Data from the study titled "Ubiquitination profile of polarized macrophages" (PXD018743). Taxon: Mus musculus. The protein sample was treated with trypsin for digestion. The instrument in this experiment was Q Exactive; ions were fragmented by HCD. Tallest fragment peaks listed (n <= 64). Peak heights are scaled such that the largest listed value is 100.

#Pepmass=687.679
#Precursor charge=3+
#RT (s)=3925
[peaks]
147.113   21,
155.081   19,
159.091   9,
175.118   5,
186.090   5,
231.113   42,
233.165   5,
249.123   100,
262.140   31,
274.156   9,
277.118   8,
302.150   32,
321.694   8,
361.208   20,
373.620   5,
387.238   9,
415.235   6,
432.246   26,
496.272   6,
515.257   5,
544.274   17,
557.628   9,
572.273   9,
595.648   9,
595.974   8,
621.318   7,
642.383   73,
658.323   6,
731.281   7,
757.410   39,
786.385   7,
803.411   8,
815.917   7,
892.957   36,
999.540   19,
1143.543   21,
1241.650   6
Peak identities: 249.123: a2, 642.383: y6, 757.410: y7, 892.957: y15(2+), 302.150: internal FPG, 262.140: y2, 432.246: y4, 147.113: y1, 361.208: y3, 155.081: internal PG, 999.540: y8, 544.274: internal PGFLE, 595.648: y15(3+), 277.118: b2, 321.694: y6(2+), 815.917: y13(2+), 658.323: internal PGFLEN, 1241.650: y10, 415.235: internal PGFL
Suggested sequence: EFPGFLENQK(+114.04)DPLAVDK (0.99)
Modified residues: a diglycine remnant of ubiquitin on K10; Theoretical neutral mass: 2060.0215 Da; Matched intensity: 73%; Cleavages seen: 10 of 16; Source protein: Protein S100-A10 (S100a10, P08207); Organism: Mus musculus; Observed mass: 2060.015 Da; Order not shown by the fragments: E1-F2, P3-G4, F5-E7, N8-Q9, P12-L13